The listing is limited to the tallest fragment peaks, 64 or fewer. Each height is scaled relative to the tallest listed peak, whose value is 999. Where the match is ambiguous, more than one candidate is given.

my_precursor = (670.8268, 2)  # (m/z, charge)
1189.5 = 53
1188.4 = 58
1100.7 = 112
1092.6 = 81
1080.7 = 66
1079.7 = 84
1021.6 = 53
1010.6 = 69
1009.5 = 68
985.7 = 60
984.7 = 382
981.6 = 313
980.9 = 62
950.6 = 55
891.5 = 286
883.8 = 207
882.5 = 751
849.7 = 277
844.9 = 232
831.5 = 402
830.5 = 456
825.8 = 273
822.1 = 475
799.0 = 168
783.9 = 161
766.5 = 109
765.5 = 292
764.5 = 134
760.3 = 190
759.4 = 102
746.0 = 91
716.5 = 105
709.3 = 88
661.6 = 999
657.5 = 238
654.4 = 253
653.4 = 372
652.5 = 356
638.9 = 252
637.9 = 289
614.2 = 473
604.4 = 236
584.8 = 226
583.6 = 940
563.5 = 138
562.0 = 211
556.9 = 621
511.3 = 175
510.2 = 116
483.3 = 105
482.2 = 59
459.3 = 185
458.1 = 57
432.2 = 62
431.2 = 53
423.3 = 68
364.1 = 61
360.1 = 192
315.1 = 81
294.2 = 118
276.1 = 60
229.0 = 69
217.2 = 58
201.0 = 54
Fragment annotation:
ion	m/z
b2	229.0
y2	294.2
b3	360.1
y3	423.3
a4	431.2
b4	459.3
y4	510.2
y10^2	556.9
y5-18	563.5
precursor-18^2	661.6
b7	760.3
y8	882.5
y9	981.6
Best match: DLMVGDEASELR(+6)
Confidence in the match: 0.99
PTMs: a heavy SILAC label on R12
Elemental formula: C48[13C]6H91N15O22S
Calculated mass: 1339.6385 Da
Error: +0.4 ppm
Matched intensity: 28%
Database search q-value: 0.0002
Source protein: Actin-related protein 2 (ACTR2, P61160)
Order not fixed by the main ion series: D1-L2, G5-E7, L11-R12

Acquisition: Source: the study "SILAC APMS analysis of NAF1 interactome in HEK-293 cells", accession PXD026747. This sample is of Homo sapiens origin. Affinity purification of GFP-tagged H/ACA RNP proteins (NAF1, NHP2, GAR1) from inducible HEK293 cells with SILAC labelling against control cells without the tagged protein. The aim is to map the interactome and the assembly intermediates of box H/ACA RNPs. Sample conditions: strain: Flp-In T-REx 293; material: cells; time: 3 h induction. The digesting enzyme was trypsin. The spectra were recorded on LTQ Orbitrap Elite. Fragment tolerance: 0.5 m/z.